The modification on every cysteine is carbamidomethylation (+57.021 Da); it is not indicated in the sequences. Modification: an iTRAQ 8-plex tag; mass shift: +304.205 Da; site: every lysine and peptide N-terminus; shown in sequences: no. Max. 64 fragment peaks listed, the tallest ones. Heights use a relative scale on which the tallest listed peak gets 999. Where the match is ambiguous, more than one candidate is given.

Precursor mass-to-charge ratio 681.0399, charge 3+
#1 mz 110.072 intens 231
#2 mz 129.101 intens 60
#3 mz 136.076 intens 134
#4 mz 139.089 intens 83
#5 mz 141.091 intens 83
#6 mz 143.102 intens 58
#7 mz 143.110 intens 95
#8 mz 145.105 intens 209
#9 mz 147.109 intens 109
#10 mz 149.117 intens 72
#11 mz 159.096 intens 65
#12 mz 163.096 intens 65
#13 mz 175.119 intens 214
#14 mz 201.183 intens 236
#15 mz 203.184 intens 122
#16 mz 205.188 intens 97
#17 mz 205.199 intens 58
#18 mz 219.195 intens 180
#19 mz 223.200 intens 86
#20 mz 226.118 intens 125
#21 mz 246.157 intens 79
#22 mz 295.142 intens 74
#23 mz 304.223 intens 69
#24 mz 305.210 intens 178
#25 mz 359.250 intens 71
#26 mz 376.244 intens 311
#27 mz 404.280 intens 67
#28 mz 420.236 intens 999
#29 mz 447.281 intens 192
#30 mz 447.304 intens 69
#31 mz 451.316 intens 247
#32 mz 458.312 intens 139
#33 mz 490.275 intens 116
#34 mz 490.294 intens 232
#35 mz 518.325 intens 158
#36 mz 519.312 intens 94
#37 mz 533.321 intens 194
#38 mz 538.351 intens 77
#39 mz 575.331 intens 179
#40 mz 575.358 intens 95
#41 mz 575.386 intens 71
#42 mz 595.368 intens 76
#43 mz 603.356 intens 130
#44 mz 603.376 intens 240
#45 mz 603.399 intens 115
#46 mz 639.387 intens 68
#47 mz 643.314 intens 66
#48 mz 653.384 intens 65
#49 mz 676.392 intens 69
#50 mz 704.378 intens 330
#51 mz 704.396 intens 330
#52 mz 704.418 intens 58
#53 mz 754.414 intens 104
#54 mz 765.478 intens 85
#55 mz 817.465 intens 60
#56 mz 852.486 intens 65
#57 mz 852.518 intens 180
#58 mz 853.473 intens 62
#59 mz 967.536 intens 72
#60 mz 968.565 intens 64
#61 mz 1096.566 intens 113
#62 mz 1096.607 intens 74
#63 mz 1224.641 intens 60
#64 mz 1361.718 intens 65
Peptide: AAAGELQEDSGLHVLAR
Confidence in the match: 99%
Modified residues: only the fixed ones | Formula: C80[13C]7H145N26[15N]O29 | Monoisotopic mass: 2040.0907 Da | Error: +3.5 ppm | Explained intensity: 27% | Source protein: EF-hand domain-containing protein (EFHD2, A0ABI8AK86) | Position in protein: 161-177 | Protein's organism: Felis catus | Neutral mass: 2040.098 Da
Fragment matches: 175.119 (y1) | 246.157 (y2) | 458.312 (y4) | 595.368 (y5) | 765.478 (y7) | 852.518 (y8) | 967.536 (y9) | 1096.566 (y10) | 1224.641 (y11) | 376.244 (b1) | 447.281 (b2) | 518.325 (b3) | 704.396 (b5) | 817.465 (b6) | 676.392 (a5) | 110.072 (imm. H)

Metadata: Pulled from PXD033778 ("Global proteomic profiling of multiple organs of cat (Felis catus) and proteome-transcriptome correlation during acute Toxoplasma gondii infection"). The sample analysed here came from Felis catus. The enzyme used for digestion was trypsin. The measurements were made on TripleTOF 5600.